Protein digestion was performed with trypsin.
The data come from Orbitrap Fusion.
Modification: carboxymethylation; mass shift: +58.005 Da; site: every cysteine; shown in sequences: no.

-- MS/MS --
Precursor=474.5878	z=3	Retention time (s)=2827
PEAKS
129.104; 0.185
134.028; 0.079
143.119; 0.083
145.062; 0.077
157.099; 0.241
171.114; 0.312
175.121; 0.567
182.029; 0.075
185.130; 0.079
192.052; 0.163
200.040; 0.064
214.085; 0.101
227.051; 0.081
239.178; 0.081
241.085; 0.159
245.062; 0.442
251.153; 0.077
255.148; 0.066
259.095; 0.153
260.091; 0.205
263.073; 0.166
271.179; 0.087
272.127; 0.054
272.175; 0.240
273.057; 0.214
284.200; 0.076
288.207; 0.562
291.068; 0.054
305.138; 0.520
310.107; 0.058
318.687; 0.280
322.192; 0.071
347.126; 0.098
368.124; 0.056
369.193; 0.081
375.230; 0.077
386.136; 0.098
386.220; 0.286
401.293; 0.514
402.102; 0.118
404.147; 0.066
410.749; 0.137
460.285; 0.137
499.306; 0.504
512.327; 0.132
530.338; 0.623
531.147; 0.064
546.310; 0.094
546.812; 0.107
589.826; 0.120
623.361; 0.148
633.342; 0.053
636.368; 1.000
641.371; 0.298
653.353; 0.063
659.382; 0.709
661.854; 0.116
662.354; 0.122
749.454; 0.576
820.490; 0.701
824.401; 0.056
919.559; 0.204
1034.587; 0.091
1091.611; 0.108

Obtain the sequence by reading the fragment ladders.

A precursor at m/z 474.5878 with charge 3+ means a neutral mass of 1420.742 Da.

y ions, from the C-terminus, starting at water plus a proton (19.018):
y1 175.121: +156.103 = R
y2 272.175: +97.054 = P
y3 386.220: +114.045 = N
y4 499.306: +113.086 = L/I
y5 636.368: +137.062 = H
y6 749.454: +113.086 = L/I
y7 820.490: +71.036 = A
y8 919.559: +99.069 = V
y9 1034.587: +115.028 = D
y10 1091.611: +57.024 = G
Whole peptide (MH+) minus the last y ion: 330.14 = a gap of unknown composition

So far the sequence reads {330.14}GDVALHLNPR, with masses in place of the unread parts. Leu and Ile weigh the same, so both are written L.

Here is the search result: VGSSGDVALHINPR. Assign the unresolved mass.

330.14 = VGSS (calculated 330.154)
The peptide's calculated mass is 1420.742 Da.

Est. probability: 99%
Labelled peaks:
y5: 636.368
y7: 820.490
y6: 749.454
y1: 175.121
y4: 499.306
VA internal: 171.114
y3: 386.220
y5++: 318.687
b2: 157.099
y2: 272.175
SGD internal: 260.091
y8: 919.559
a2: 129.104
y7++: 410.749
y8++: 460.285
y13++ M+1: 662.354
y11++: 589.826
y13++: 661.854
y10: 1091.611
y10++ M+1: 546.812
SSGD internal: 347.126
y10++: 546.310
y9: 1034.587
VA-CO internal: 143.119
y3-NH3: 369.193
AL internal: 185.130
GS internal: 145.062
LH internal: 251.153
y6++: 375.230
VAL internal: 284.200
ALH internal: 322.192
y2-NH3: 255.148
GDV internal: 272.127
y12++: 633.342